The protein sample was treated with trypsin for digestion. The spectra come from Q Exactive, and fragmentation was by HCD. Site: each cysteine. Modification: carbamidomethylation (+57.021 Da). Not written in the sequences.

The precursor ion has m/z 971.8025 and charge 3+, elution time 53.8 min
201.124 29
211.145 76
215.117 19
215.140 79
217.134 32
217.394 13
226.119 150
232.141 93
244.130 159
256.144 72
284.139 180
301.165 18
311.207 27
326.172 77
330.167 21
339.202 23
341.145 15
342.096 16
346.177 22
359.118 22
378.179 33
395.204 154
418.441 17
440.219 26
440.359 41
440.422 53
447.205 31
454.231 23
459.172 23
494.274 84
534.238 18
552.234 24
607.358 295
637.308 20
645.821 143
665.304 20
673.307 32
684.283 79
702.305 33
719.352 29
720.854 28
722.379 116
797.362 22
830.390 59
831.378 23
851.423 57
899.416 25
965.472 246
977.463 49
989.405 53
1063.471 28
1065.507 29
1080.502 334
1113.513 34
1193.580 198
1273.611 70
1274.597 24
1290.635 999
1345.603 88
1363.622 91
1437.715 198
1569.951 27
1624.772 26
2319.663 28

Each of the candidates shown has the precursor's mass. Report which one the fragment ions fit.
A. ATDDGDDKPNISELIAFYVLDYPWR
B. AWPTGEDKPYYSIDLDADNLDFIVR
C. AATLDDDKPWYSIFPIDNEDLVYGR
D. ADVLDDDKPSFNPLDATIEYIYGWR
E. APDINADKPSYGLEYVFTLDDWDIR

C

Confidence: secure
Assignments: 201.124 is int. SI, 211.145 is int. PI, 215.117 is y2-NH3, 215.140 is int. TL, 226.119 is b3-H2O, 232.141 is y2, 244.130 is b3, 256.144 is int. PW-CO, 284.139 is int. PW, 326.172 is int. PID, 330.167 is int. TLD, 339.202 is b4-H2O, 359.118 is int. DNE, 378.179 is y3-NH3, 395.204 is y3, 447.205 is int. PWY, 454.231 is b5-H2O, 459.172 is int. LDDD, 494.274 is y4, 534.238 is int. PWYS, 607.358 is y5, 637.308 is y11-NH3 2+, 645.821 is y11 2+, 673.307 is b12-H2O 2+, 684.283 is b7-H2O, 702.305 is b7, 719.352 is y12 2+, 722.379 is y6, 830.390 is b8, 851.423 is y7, 965.472 is y8, 1063.471 is y9-NH3, 1080.502 is y9, 1113.513 is b10, 1193.580 is y10, 1273.611 is y11-NH3, 1290.635 is y11, 1345.603 is b12-H2O, 1363.622 is b12, 1437.715 is y12